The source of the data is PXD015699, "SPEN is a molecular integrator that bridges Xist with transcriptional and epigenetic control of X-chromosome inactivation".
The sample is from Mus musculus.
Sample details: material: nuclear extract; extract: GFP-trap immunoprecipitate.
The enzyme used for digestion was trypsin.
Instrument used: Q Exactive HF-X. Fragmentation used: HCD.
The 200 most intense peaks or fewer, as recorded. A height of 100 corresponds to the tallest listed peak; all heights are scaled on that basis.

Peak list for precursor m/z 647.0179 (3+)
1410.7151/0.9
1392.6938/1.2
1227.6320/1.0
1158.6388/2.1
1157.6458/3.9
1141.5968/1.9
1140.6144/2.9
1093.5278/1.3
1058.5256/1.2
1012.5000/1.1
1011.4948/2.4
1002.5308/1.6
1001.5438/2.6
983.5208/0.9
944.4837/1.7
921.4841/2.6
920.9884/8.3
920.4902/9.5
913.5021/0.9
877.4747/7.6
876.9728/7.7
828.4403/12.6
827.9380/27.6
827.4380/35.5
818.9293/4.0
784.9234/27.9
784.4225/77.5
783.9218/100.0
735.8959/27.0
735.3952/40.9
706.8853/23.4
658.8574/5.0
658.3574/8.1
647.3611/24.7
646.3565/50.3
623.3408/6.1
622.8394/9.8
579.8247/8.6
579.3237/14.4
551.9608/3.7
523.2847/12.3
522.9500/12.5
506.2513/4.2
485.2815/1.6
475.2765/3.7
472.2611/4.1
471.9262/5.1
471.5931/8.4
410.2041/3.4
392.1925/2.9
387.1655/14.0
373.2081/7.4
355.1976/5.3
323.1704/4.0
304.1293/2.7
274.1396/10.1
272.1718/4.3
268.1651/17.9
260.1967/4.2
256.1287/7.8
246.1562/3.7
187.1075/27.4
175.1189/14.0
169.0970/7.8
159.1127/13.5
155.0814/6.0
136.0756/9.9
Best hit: VSVSPGPASPFVLPEGSRR
Confidence: confident
Other possibilities: n/a
Elemental formula: C86H139N25O26
Calculated monoisotopic mass: 1938.0323 Da
Precursor error: -0.2 ppm
Backbone bonds with an ion: 11 of 18
Species: Mus musculus
Order taken from the database: P10-E15, G16-R18
Annotated peaks: 155.08: internal PG, 159.11: a2, 169.10: b2-H2O, 175.12: y1, 187.11: b2, 256.13: internal PAS, 268.17: b3-H2O, 274.14: internal SVS, 323.17: internal PGPA, 355.20: b4-H2O, 373.21: b4, 410.20: internal PGPAS, 475.28: y4, 551.96: y16 3+, 579.32: y10 2+, 579.82: y10 2+ iso1, 622.84: y11 2+, 623.34: y11 2+ iso1, 658.36: y12 2+, 658.86: y12 2+ iso1, 706.89: y13 2+, 735.40: y14 2+, 735.90: y14 2+ iso1, 783.92: y15 2+, 784.42: y15 2+ iso1, 784.92: y15 2+ iso2, 818.93: y16-NH3 2+, 827.44: y16 2+, 827.94: y16 2+ iso1, 828.44: y16 2+ iso2, 876.97: y17 2+, 877.47: y17 2+ iso1, 920.49: y18 2+, 920.99: y18 2+ iso1, 921.48: y18 2+ iso2, 1140.61: y10-NH3, 1157.65: y10